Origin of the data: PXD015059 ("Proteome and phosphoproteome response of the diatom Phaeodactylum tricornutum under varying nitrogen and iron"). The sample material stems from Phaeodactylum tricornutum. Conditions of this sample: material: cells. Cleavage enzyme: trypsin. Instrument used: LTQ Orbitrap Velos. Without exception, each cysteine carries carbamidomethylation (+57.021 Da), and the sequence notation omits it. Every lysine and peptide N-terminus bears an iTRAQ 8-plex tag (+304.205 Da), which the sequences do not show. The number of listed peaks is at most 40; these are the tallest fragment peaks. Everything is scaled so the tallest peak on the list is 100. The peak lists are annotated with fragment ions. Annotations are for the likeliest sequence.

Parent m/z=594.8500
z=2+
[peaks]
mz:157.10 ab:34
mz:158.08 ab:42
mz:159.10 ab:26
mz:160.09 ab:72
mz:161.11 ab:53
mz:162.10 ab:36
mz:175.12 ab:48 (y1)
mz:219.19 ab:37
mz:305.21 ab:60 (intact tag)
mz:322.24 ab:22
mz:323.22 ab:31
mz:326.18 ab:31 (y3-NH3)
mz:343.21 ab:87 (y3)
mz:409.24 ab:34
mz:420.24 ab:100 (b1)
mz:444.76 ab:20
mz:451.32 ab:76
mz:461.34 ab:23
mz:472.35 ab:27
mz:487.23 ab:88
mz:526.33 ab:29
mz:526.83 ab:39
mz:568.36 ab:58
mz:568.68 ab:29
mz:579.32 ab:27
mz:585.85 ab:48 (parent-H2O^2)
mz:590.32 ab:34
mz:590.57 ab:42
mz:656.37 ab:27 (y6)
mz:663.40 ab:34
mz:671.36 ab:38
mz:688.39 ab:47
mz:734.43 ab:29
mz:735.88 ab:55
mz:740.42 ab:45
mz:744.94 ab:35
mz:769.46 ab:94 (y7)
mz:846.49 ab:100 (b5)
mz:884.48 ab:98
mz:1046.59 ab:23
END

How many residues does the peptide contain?
Residue count: 8.

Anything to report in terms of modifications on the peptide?
No reportable modification.

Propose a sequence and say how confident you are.
1) DLALEPAR - 0.95

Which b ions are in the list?
b1 and b5.